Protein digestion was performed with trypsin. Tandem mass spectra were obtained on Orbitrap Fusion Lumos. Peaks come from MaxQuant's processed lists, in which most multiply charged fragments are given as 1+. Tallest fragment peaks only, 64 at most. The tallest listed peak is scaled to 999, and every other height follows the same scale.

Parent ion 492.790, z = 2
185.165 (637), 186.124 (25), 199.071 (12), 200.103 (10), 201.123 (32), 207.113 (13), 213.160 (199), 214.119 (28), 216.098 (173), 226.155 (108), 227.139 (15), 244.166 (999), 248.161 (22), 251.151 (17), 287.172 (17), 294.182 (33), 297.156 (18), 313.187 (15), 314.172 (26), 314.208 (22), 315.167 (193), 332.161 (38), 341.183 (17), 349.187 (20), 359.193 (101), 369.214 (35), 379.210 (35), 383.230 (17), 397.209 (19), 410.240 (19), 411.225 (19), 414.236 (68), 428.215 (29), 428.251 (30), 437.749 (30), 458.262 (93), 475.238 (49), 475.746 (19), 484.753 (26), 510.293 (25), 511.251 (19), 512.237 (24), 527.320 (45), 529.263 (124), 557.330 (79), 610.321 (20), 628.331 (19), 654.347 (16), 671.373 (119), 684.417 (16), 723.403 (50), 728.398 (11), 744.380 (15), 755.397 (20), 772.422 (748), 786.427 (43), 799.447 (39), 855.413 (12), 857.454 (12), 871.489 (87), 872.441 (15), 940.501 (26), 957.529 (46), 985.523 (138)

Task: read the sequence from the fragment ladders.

Given a precursor m/z of 492.790 and a charge of 2+, the neutral mass equals 983.565 Da.

Take water plus a proton (19.018) as the start and read the y series from the C-terminus:
y2 244.166: +225.148 = a gap that fits K + P (order open)
y3 359.193: +115.027 = D
y4 458.262: +99.069 = V
y5 557.330: +99.068 = V
y6 671.373: +114.043 = N
y7 772.422: +101.049 = T
y8 871.489: +99.067 = V
From the last y ion to the whole peptide (MH+): 113.08 = L/I

For the b series, read from the N-terminus and start from a proton (1.007):
b2 213.160: +212.153 = a gap that fits L/I + V (order open)
b3 314.208: +101.048 = T
b4 428.251: +114.043 = N
b5 527.320: +99.069 = V

These singly charged ions give only part of the sequence: LVTNVVD[225.148]. L stands for leucine or isoleucine, which have the same mass.

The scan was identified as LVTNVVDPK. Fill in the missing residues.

The gap of 225.148 is PK, calculated 225.148.
The peptide's calculated mass is 983.565 Da.

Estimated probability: 0.99
Peak identities:
185.165: a2
186.124: internal NV-CO
201.123: internal VT
213.160: b2
214.119: internal NV
216.098: internal TN
226.155: y2-H2O
227.139: y2-NH3
244.166: y2
297.156: internal VTN-H2O
313.187: internal NVV
314.172: internal VVD
314.208: b3
315.167: internal VTN
341.183: y3-H2O
359.193: y3
410.240: b4-H2O
411.225: b4-NH3
414.236: internal VTNV
428.215: internal NVVD
428.251: b4
458.262: y4
510.293: b5-NH3
527.320: b5
557.330: y5
654.347: y6-NH3
671.373: y6
723.403: b7-H2O
755.397: y7-NH3
772.422: y7
871.489: y8